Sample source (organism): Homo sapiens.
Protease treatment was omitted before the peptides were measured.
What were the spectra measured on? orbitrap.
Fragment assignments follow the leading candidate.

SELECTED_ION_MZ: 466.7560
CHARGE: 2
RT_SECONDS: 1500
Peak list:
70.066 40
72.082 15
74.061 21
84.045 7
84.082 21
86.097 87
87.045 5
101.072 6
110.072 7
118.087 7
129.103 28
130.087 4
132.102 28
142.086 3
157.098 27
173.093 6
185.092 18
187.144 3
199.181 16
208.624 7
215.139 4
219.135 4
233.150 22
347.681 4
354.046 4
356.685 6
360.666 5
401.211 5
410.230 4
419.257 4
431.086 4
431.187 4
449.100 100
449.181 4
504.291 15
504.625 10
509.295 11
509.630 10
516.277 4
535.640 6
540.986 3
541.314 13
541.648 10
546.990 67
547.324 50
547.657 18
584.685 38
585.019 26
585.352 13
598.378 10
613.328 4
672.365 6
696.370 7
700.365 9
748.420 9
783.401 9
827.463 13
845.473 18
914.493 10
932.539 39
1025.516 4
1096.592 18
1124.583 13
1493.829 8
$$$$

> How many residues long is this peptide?
The peptide is 9 residues long.

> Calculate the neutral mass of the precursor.
M = (m/z − 1.00728) × 2 = 931.497 Da.

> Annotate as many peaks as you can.
y1+ at 132.102 | y2+ at 233.150 | y7+ at 748.420 | y8+ at 845.473 | b2+ at 185.092 | b7+ at 700.365 | b8++ at 401.211 | y2-H2O+ at 215.139 | y8-H2O+ at 827.463 | b8-H2O+ at 783.401 | a2+ at 157.098 | a7+ at 672.365 | int. PSKTQA at 613.328 | immonium P at 70.066 | immonium T at 74.061 | immonium Q-NH3 at 84.045 | immonium K-NH3 at 84.082 | immonium L/I at 86.097 | immonium Q at 101.072

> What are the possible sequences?
SPSKTQATL (confidence 95%)

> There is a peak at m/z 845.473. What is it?
Ion: y8+. m/z: 845.473. Corresponds to the last 8 residues (PSKTQATL), charge 1+.

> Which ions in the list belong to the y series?
y1, y2, y7 and y8.

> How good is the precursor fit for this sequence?
Expected m/z 466.7560; deviation 0.0 ppm.

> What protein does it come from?
28S rRNA (cytosine(4447)-C(5))-methyltransferase (NOP2, P46087), residues 732 to 740.